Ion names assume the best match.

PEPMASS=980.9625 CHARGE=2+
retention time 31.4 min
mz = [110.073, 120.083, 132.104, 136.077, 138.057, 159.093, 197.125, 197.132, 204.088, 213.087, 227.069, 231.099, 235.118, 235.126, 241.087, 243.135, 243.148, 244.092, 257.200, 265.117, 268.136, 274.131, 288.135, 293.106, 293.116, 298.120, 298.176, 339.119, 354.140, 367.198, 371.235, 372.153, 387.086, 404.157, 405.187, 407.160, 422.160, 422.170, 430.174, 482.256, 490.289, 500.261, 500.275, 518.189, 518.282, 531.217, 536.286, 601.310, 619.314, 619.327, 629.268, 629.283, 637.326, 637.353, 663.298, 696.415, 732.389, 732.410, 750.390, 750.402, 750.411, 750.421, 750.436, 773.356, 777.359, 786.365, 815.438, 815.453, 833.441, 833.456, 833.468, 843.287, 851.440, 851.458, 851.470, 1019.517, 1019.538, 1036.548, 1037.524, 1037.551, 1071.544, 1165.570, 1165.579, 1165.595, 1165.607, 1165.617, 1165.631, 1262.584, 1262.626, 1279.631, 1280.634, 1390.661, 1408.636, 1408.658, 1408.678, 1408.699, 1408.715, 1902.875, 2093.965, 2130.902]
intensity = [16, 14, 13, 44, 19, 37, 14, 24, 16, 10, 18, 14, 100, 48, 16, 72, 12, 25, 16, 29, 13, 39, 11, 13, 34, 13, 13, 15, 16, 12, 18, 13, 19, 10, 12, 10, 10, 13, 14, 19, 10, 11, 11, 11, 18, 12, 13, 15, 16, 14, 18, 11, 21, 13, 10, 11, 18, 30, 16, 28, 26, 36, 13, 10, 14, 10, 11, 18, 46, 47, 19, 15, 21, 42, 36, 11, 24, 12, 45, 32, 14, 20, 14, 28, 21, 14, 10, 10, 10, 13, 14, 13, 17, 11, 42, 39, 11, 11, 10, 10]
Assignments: 132.104 is y(1), 235.118 is b(2), 536.286 is b(5), 637.326 is b(6), 750.411 is b(7), 851.458 is b(8), 1037.551 is b(9), 1165.595 is b(10), 1280.634 is b(11), 1408.678 is b(12), 786.365 is b(13)++, 243.135 is y(2)-H2O, 663.298 is y(5)-H2O, 1408.636 is y(11)-NH3, 405.187 is b(4)-H2O, 619.314 is b(6)-H2O, 732.410 is b(7)-H2O, 833.456 is b(8)-H2O, 1019.538 is b(9)-H2O, 1262.626 is b(11)-H2O, 1390.661 is b(12)-H2O, 777.359 is b(13)-H2O++, 531.217 is internal TWQD, 110.073 is imm. H, 136.077 is imm. Y, 159.093 is imm. W
Interpretation: HPSTLTLTWQDQYEEL (confidence 0.99)
Precursor mass error: -5.6 ppm
Cleavages seen: 11 of 15
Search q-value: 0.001
Protein: Interleukin-21 receptor (IL21R, Q9HBE5)
Residues: 43-58
Taxon: Homo sapiens
Observed mass: 1959.910 Da

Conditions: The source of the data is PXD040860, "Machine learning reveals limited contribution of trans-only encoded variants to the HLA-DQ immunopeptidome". The sample analysed here came from Homo sapiens. Recorded for this sample: run type: fraction series; strain: IHW09084; material: HLA-homozygous B lymphoblastoid cells; medium: RPMI with 15% fetal bovine serum and sodium pyruvate; extract: HLA-DQ-bound peptides (SPVL3 antibody affinity eluate); fraction: RP-HPLC fraction 24. Protease treatment was omitted before the peptides were measured. Instrument | TripleTOF 5600.